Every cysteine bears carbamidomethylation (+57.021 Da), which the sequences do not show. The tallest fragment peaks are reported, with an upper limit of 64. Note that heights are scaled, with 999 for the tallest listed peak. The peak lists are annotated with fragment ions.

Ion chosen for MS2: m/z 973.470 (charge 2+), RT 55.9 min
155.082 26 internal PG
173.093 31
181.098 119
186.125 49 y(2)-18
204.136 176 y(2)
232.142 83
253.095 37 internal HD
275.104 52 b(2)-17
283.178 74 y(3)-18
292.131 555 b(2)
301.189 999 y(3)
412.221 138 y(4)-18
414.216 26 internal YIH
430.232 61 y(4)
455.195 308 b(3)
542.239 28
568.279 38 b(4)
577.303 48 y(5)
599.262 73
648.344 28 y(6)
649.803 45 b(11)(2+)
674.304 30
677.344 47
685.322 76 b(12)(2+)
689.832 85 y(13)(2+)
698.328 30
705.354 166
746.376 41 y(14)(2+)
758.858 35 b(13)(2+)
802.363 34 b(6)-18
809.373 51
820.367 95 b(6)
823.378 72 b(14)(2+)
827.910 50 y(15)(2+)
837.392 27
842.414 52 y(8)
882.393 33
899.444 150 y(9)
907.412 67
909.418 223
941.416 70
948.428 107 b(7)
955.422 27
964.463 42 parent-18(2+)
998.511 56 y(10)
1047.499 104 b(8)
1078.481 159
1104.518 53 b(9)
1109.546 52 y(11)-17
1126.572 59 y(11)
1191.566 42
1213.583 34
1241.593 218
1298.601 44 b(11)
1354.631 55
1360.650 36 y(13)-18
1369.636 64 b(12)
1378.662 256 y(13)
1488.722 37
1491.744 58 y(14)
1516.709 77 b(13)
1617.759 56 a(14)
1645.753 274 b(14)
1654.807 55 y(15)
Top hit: YQYIHDQVGHGAFEPGK - 99%
Theoretical neutral mass: 1944.9119 Da
Backbone bonds with an ion: 12 of 16
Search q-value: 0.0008
From protein: Egg-specific protein (693022, Q17219)
Peptide ends: one end was not made by the enzyme

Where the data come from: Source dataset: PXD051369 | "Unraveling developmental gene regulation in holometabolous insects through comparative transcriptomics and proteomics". This sample is of Bombyx mori origin. The sample: material: whole animal; time: egg, freshly laid (white); stage: egg. The peptides come from proteins digested with trypsin. Fragmentation by HCD; spectra measured on Orbitrap Exploris 480.